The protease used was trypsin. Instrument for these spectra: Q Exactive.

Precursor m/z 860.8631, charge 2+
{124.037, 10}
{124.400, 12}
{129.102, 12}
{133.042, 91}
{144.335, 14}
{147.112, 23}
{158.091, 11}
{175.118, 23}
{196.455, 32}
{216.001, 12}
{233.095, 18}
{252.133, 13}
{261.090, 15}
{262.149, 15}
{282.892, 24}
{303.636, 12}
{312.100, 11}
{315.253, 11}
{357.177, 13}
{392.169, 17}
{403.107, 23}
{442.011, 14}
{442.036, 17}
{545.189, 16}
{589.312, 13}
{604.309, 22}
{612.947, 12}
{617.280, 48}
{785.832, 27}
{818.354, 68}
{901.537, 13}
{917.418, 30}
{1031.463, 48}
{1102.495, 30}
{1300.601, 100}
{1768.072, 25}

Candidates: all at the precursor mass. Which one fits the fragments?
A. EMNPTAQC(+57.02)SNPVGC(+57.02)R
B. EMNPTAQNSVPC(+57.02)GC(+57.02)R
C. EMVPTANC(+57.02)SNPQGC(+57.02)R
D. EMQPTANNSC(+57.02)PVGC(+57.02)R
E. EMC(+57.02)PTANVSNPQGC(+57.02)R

Answer: E
Ion matches (b and y): 3 for A, 3 for B, 5 for C, 3 for D and 9 for E.

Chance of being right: 99%
Annotated peaks:
175.118	y1
392.169	y3
617.280	y5
818.354	y7
917.418	y8
1031.463	y9
1102.495	y10
1300.601	y12
261.090	b2
158.091	y1-NH3
403.107	b3-H2O
233.095	a2
133.042	immonium C(cam)